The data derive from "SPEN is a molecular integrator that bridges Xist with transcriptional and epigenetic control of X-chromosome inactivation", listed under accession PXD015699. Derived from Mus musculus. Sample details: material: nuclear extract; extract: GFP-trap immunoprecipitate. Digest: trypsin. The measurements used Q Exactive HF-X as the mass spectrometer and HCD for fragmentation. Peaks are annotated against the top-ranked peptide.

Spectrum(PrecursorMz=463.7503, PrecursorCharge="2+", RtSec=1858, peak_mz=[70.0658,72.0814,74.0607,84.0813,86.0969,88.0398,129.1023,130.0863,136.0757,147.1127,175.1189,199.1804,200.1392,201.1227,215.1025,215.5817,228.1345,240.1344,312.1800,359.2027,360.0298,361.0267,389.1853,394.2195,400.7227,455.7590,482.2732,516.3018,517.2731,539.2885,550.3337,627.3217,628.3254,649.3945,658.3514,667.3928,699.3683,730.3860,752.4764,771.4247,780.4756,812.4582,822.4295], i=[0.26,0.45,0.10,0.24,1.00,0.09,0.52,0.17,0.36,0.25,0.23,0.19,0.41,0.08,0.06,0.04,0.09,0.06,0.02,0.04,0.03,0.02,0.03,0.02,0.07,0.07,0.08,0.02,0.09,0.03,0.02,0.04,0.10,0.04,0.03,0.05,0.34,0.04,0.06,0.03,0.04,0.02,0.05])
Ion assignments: -
Candidate peptides: unassigned
Precursor neutral mass: 925.486 Da